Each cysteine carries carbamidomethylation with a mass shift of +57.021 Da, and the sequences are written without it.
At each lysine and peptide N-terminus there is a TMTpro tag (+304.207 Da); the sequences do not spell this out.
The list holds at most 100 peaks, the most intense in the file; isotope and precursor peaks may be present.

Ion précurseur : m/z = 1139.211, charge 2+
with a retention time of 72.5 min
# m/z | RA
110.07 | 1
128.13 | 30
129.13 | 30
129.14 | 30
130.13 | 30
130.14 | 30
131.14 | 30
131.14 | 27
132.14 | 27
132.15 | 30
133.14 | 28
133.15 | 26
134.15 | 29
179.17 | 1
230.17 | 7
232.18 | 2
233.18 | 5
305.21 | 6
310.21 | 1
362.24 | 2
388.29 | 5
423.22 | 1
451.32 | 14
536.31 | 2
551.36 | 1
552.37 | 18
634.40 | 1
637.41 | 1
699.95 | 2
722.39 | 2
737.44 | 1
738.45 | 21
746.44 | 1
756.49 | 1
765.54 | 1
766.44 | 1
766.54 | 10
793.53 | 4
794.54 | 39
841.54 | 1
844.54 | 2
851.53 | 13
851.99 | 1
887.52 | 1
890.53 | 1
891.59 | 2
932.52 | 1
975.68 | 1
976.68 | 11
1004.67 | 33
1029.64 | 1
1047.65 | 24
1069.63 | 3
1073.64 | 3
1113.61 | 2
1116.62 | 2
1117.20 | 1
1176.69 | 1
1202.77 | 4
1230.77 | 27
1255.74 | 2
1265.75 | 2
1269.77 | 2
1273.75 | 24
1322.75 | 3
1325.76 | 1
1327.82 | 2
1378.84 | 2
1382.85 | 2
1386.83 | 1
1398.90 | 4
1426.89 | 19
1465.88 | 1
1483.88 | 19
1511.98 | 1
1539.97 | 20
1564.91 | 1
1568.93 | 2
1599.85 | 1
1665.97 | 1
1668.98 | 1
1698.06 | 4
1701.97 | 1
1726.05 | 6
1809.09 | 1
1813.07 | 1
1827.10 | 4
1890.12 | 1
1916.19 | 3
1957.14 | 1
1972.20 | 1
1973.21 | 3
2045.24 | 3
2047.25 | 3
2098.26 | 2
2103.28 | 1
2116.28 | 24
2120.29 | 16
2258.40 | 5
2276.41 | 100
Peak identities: {"451.32": "y1 +K", "552.37": "y2 +T", "738.45": "y3 +W", "851.53": "y4 +L", "1047.65": "y6 +PV", "1176.69": "y7 +E", "1273.75": "y8 +P", "1386.83": "y9 +L", "1483.88": "y10 +P", "1916.19": "y11 +K", "362.24": "b1 +G", "794.54": "b2 +K", "891.59": "b3 +P", "1004.67": "b4 +L", "1230.77": "b6 +PE", "1327.82": "b7 +P", "1426.89": "b8 +V", "1539.97": "b9 +L", "1726.05": "b10 +W", "1827.10": "b11 +T", "1029.64": "y6-H2O", "1255.74": "y8-H2O", "1465.88": "y10-H2O", "1809.09": "b11-H2O", "766.54": "a2", "976.68": "a4", "1202.77": "a6", "1398.90": "a8", "1511.98": "a9", "1698.06": "a10", "310.21": "internal PVL", "423.22": "internal PEPV", "536.31": "internal PEPVL", "722.39": "internal PEPVLW", "305.21": "intact tag", "128.13": "reporter ion", "129.13": "reporter ion", "129.14": "reporter ion", "130.13": "reporter ion", "130.14": "reporter ion", "131.14": "reporter ion", "131.14": "reporter ion", "132.14": "reporter ion", "132.15": "reporter ion", "133.14": "reporter ion", "133.15": "reporter ion", "134.15": "reporter ion"}
Candidates, best first:
1. GKPLPEPVLWTK 0.99
PTMs: only the fixed ones
Molecular formula: C90[13C]21H180N18[15N]6O25
Monoisotopic mass: 2276.4078 Da
Backbone bonds with an ion: 11 of 11
Protein: Cell adhesion molecule 2 (Cadm2, Q1WIM2)
Residues: 252-263
Organism: Rattus norvegicus
Observed mass: 2276.407 Da
Order not fixed by the main ion series: none

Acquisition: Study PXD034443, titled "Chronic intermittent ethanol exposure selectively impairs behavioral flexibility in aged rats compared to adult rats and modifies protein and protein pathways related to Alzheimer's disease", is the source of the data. Taxon: Rattus norvegicus. The sample: material: hippocampus; time: aged (70 weeks old at start); tmt mix: ethanol gavage and water gavage rats; fraction: 18. Digestion: trypsin. The mass spectrometer used for acquisition was Q Exactive HF.